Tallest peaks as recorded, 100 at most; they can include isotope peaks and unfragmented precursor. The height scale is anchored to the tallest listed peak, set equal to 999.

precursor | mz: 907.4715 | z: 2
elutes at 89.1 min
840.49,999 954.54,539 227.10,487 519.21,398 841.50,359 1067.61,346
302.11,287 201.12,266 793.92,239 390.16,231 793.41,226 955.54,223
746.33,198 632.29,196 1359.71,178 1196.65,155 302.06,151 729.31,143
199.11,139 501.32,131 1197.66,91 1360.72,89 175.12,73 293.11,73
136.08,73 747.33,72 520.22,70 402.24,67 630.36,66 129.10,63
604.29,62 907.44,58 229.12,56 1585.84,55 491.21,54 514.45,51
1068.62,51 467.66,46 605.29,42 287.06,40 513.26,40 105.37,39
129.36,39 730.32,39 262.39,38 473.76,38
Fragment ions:
imm Y 136.08
y1 175.12
internal-PE-CO 199.11
a2 201.12
internal-PE 227.10
b2 229.12
internal-EY 293.11
internal-PEY 390.16
y3 402.24
y4 501.32
internal-PEYE 519.21
internal-PEYE M+1 520.22
y5 630.36
internal-PEYEL 632.29
b6-H2O 729.31
b6-H2O M+1 730.32
internal-PEYELN 746.33
y13++ 793.41
y13++ M+1 793.92
y7 840.49
y7 M+1 841.50
y8 954.54
y8 M+1 955.54
y9 1067.61
y9 M+1 1068.62
y10 1196.65
y10 M+1 1197.66
y11 1359.71
y11 M+1 1360.72
y13 1585.84
Best match: EVPEYELNPLEVQVR
Estimated probability: 0.99
Formula: C81H128N20O27
Theoretical neutral mass: 1812.9258 Da
Precursor mass error: +1.5 ppm
Explained intensity: 85%
Bonds covered: 10 of 14
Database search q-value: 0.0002

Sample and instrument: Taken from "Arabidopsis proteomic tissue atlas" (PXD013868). The sample material stems from Arabidopsis thaliana. Proteolysis was carried out with trypsin. The instrument in this experiment was Q Exactive HF; ions were fragmented by HCD.